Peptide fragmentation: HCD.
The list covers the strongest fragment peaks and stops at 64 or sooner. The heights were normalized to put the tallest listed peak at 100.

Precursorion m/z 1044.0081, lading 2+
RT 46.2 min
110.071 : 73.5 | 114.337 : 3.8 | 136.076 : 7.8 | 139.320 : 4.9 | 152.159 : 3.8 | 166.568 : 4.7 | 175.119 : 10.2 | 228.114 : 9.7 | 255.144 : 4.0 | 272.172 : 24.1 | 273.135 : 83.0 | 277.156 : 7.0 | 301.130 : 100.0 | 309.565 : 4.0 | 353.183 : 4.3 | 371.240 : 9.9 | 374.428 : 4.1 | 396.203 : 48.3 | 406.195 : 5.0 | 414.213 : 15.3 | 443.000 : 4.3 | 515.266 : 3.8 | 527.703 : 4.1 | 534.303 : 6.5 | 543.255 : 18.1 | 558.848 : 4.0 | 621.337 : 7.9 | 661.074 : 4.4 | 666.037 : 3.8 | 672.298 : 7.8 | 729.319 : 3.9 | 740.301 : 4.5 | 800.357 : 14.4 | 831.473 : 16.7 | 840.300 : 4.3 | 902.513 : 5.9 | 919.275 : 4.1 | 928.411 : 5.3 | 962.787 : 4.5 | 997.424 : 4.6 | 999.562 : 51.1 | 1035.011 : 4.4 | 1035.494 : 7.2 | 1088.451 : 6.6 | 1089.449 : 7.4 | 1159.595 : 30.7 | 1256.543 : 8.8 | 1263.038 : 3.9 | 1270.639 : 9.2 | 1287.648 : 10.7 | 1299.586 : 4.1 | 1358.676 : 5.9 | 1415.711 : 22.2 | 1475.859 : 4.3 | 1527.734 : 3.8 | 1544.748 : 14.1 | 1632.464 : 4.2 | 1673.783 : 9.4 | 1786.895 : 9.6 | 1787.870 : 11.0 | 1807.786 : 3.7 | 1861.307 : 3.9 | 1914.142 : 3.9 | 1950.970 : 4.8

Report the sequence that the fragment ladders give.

The neutral mass is 2086.002 Da for the 2+ precursor at m/z 1044.0081.

The y series goes from the C-terminus, and its starting value is water plus a proton (19.018):
y1 175.119: +156.101 = R
y2 272.172: +97.053 = P
y3 371.240: +99.068 = V
y4 534.303: +163.063 = Y
y5 621.337: +87.034 = S
y7 831.473: +210.136 = a gap that fits L/I + P (order open)
y8 902.513: +71.040 = A
y9 999.562: +97.049 = P
y10 1159.595: +160.033 = C(+57.02)
y11 1287.648: +128.053 = Q
y12 1358.676: +71.028 = A
y13 1415.711: +57.035 = G
y14 1544.748: +129.037 = E
y15 1673.783: +129.035 = E
Last y ion to MH+: 413.23 = a gap of unknown composition

Starting from a proton (1.007), the b series reads from the N-terminus:
b2 301.130: +300.123 = a gap that fits H + Y, or N + W (order open)
b3 414.213: +113.083 = L/I
b4 543.255: +129.042 = E
b5 672.298: +129.043 = E
b6 729.319: +57.021 = G
b7 800.357: +71.038 = A
b8 928.411: +128.054 = Q
b9 1088.451: +160.040 = C(+57.02)
b11 1256.543: +168.092 = a gap that fits A + P (order open)

Putting the steps together: (300.123 Da)LEEGAQC[+57.0215]PA(210.136 Da)SYVPR. This is not a full sequence. L stands for leucine or isoleucine, which have the same mass.

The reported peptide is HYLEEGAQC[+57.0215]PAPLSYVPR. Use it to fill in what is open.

HY accounts for the 300.123 gap (calc. 300.122).
PL accounts for the 210.136 gap (calc. 210.137).
Total: 2085.994 Da calculated, 2086.002 Da from the precursor.

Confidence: 99%
Fragment annotation: {"H immonium": 110.071, "Y immonium": 136.076, "y1": 175.119, "y2-17": 255.144, "y2": 272.172, "a2": 273.135, "YL internal": 277.156, "b2": 301.130, "y3": 371.240, "b3-18": 396.203, "YLE internal": 406.195, "b3": 414.213, "y4": 534.303, "b4": 543.255, "y5": 621.337, "b5": 672.298, "b6": 729.319, "b7": 800.357, "y7": 831.473, "y8": 902.513, "b8": 928.411, "y9": 999.562, "precursor-17^2+": 1035.494, "b9": 1088.451, "b9 iso1": 1089.449, "y10": 1159.595, "b11": 1256.543, "y11": 1287.648, "y12": 1358.676, "y13": 1415.711, "y14-17": 1527.734, "y14": 1544.748, "y15": 1673.783, "y16": 1786.895}